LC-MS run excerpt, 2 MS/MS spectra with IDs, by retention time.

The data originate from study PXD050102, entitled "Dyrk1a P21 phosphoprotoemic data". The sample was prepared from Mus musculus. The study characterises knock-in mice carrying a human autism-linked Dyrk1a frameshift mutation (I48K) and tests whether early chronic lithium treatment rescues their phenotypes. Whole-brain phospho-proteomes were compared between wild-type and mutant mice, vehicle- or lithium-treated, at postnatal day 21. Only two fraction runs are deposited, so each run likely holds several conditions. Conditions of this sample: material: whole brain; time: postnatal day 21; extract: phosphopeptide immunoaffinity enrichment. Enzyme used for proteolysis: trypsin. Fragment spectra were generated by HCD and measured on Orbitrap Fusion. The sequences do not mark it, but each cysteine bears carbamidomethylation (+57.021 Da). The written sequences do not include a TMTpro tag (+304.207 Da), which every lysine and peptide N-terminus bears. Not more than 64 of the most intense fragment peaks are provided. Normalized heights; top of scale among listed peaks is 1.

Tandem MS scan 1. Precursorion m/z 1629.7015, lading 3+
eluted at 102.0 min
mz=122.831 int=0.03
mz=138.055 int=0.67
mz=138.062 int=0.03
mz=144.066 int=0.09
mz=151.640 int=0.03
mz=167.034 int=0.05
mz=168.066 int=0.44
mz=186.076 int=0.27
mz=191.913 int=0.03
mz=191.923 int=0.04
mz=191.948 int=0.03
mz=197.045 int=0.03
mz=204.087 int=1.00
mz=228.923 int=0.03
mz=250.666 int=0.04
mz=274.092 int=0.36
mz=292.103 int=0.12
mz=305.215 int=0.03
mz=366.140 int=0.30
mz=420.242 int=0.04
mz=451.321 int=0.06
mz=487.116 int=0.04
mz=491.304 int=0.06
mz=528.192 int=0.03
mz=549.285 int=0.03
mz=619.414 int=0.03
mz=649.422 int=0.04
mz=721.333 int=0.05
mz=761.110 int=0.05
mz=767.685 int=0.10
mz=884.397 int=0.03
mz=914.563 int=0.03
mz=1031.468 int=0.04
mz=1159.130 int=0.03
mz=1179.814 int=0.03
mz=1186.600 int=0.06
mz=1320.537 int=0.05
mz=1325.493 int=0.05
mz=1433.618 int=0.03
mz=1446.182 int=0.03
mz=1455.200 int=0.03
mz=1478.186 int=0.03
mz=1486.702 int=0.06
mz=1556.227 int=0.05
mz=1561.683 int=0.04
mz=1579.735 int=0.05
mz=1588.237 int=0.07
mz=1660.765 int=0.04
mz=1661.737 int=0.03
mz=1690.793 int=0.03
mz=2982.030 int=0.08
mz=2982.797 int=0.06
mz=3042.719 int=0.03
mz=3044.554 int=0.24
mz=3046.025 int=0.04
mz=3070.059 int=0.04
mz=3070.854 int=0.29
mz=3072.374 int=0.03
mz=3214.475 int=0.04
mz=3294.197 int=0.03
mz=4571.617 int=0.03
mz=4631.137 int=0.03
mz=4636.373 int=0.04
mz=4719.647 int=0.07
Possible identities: {"DEGDYFCELQVSGANPM[+15.9949]SSN[+1913.6770]K selected as M+1": 0.90}
Labelled peaks:
- 451.321: y1
- 420.242: b1
- 549.285: b2
- 721.333: b4
- 884.397: b5
- 1031.468: b6
- 1320.537: b8
- 1433.618: b9
- 1561.683: b10
- 1660.765: b11
- 138.055: HexNAc fragment
- 144.066: HexNAc fragment
- 168.066: HexNAc-2H2O
- 186.076: HexNAc-H2O
- 204.087: HexNAc
- 274.092: NeuAc-H2O
- 292.103: NeuAc
- 366.140: HexHexNAc
- 528.192: Hex2HexNAc
- 1486.702: Y0^2
- 1588.237: Y1^2
- 305.215: intact tag

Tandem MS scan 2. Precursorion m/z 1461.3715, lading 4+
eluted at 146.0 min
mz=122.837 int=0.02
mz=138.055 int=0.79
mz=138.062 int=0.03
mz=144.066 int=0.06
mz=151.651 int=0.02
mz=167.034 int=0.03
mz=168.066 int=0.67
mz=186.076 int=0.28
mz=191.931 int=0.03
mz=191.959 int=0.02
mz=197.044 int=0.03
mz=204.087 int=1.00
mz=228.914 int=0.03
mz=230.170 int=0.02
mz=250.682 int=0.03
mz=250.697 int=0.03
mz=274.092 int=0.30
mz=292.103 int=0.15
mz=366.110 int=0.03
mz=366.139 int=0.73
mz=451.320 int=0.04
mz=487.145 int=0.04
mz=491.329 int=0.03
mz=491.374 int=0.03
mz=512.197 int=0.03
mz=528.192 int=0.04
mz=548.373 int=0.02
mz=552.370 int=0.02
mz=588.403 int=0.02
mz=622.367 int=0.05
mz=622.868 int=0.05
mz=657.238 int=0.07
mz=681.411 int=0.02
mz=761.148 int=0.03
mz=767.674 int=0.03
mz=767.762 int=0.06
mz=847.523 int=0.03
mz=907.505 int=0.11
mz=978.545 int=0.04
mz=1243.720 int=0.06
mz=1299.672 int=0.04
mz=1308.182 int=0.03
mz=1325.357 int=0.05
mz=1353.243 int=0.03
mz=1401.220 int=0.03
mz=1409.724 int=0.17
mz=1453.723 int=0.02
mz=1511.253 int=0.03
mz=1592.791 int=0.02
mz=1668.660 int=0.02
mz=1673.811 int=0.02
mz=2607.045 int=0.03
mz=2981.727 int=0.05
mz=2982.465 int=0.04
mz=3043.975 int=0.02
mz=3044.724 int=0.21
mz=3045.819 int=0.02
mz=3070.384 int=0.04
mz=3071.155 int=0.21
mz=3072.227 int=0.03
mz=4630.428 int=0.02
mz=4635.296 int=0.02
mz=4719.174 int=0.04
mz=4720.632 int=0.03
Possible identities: {"AVISMLNETMNEAPEETK, glycosylated (about 3227 Da of glycan, composition uncertain)": 0.90}
Labelled peaks:
- 451.320: y1
- 552.370: y2
- 681.411: y3
- 907.505: y5
- 978.545: y6
- 1453.723: y10
- 588.403: b3
- 138.055: HexNAc fragment
- 144.066: HexNAc fragment
- 168.066: HexNAc-2H2O
- 186.076: HexNAc-H2O
- 204.087: HexNAc
- 274.092: NeuAc-H2O
- 292.103: NeuAc
- 366.139: HexHexNAc
- 512.197: HexHexNAcFuc
- 528.192: Hex2HexNAc
- 657.238: HexHexNAcNeuAc
- 1308.182: Y0^2
- 1409.724: Y1^2
- 1511.253: Y2^2